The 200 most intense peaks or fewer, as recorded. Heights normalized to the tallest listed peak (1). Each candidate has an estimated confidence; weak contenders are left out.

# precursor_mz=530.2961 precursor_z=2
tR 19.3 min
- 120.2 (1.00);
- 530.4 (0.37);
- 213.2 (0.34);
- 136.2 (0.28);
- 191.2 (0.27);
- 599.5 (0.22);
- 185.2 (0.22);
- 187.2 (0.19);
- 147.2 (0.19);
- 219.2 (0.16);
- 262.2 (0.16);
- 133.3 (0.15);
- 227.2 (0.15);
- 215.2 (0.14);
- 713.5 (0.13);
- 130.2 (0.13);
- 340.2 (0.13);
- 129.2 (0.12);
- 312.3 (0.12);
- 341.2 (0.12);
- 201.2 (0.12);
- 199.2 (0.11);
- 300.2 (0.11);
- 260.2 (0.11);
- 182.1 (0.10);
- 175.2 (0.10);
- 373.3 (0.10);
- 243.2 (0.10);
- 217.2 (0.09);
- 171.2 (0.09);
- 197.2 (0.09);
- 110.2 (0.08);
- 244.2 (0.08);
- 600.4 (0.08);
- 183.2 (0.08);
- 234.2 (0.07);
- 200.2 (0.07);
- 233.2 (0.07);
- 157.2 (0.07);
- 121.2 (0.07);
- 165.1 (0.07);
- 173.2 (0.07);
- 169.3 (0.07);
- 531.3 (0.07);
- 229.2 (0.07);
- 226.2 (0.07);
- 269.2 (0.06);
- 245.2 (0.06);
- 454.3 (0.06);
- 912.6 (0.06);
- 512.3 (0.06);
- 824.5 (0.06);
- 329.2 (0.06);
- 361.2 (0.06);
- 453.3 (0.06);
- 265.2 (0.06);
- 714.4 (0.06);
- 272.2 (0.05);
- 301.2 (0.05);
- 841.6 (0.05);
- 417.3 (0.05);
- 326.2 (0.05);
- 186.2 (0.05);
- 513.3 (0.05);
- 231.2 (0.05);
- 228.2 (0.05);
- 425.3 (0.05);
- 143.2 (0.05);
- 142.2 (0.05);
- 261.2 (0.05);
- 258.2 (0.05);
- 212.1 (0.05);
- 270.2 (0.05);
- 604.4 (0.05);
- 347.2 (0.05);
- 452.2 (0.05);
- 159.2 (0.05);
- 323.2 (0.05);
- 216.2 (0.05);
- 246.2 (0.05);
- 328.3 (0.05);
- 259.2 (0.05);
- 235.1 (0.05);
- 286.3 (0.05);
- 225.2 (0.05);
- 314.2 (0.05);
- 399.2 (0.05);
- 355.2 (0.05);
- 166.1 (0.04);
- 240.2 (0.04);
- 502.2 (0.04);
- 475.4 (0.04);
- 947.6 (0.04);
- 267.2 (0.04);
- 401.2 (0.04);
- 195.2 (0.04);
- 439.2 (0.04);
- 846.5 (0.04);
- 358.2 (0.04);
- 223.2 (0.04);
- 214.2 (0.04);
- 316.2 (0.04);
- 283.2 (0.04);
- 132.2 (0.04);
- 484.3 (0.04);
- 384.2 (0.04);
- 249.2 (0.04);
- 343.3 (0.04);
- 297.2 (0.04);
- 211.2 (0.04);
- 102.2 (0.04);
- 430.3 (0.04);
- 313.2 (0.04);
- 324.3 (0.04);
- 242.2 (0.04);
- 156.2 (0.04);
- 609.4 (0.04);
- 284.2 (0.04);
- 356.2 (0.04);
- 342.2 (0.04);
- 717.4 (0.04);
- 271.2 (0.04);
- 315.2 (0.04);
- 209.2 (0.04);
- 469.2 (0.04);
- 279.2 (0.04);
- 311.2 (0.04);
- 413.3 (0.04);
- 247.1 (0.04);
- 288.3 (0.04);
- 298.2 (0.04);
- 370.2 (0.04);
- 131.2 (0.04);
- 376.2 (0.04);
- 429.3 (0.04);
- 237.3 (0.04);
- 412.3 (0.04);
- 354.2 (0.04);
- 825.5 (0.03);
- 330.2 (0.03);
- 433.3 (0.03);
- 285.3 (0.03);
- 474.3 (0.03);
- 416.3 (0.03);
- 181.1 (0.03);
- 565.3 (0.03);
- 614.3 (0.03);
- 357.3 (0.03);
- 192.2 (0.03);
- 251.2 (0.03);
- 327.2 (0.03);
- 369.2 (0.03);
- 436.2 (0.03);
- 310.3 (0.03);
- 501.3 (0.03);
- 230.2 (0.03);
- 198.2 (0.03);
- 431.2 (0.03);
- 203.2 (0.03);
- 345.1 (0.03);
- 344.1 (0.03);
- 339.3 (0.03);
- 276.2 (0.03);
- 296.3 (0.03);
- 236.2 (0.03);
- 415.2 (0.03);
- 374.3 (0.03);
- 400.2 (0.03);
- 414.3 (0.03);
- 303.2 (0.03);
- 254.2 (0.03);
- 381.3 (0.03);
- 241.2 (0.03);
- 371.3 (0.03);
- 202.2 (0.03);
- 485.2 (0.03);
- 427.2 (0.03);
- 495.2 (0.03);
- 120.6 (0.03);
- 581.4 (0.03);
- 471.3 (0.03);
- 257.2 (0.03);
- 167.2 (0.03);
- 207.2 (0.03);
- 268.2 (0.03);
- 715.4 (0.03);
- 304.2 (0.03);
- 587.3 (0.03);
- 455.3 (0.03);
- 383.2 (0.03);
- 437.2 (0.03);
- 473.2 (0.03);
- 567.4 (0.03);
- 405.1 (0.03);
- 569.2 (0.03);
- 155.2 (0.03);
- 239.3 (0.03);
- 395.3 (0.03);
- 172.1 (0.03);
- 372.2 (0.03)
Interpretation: FAQNPELLK (99%)
PTMs: none
Theoretical neutral mass: 1058.5760 Da
Error: +1.5 ppm
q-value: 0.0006
Source protein: Uncharacterized protein LOC413618 (413618, A0A7M7R749)
Position in protein: 654-662
Taxon: Apis mellifera
Observed mass: 1058.578 Da
Annotated peaks:
ion	m/z
a2	191.2
y5	599.5
y1	147.2
b2	219.2
y6	713.5
y1-NH3	130.2
y1-H2O	129.2
b2-H2O	201.2
y5++	300.2
y2	260.2
y3	373.3
y2-NH3	243.2
y5 13C	600.4
y8	912.6
b3-H2O	329.2
y6 13C	714.4
y7	841.6
b3	347.2
y3 13C	374.3

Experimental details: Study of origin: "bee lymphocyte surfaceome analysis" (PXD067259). This one is from Apis mellifera. Sample details: material: hemocytes; extract: cell-surface tryptic shaving peptides. Proteolysis was carried out with trypsin. Acquired on Orbitrap Exploris 240 with HCD. Fragment m/z values are accurate only to about 0.5.